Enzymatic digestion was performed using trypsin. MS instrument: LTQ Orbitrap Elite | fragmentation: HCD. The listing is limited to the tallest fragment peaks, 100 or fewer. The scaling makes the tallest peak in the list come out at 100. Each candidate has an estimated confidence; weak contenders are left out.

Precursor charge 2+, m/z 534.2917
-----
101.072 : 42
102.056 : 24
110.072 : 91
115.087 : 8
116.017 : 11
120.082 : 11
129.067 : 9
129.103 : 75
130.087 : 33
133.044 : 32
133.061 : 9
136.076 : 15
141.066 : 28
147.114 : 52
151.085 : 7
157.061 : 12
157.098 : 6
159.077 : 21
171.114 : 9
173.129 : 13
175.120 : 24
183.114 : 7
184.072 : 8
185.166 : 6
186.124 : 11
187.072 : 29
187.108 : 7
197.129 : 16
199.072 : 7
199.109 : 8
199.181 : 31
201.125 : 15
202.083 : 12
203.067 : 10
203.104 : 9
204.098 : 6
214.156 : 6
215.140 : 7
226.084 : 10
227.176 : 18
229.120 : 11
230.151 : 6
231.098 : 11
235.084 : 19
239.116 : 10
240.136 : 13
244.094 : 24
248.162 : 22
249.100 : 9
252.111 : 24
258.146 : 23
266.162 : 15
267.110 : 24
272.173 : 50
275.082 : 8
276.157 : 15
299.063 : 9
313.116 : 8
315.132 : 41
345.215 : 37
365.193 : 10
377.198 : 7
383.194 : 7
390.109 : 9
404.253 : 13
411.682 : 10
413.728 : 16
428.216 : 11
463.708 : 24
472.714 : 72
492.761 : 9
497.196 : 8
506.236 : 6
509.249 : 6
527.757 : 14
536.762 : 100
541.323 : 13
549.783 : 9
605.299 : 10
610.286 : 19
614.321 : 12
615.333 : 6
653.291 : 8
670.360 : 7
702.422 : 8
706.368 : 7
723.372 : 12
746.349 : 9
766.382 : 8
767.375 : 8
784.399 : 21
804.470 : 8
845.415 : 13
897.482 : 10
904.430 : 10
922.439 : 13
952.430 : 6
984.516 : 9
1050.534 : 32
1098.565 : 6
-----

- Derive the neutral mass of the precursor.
  1066.569 Da. Working: subtract the proton mass 1.00728 from the m/z, then multiply by 2.

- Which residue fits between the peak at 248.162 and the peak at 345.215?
  Difference 97.053, in line with proline (P) (residue mass 97.053).

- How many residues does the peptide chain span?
  9 residues.

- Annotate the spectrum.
  y1 +K at 147.114, y2 +T at 248.162, y3 +P at 345.215, b2 +HE at 267.110, b4 +TE at 497.196, b5 +L at 610.286, b6 +I at 723.372, y1-H2O at 129.103, y1-NH3 at 130.087, y2-H2O at 230.151, a2 at 239.116, imm E at 102.056, imm H at 110.072

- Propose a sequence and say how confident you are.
  HETELIPTK, 99%

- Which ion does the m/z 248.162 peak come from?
  For m/z 248.162, the assignment is y2: the last 2 residues (TK), charge 1+.

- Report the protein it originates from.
  Mitochondrial distribution and morphology protein 31 (CAALFM_C102960CA, Q5AI66), residues 76 to 84.

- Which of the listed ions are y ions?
  y1, y2 and y3.

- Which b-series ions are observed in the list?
  b2, b4, b5 and b6.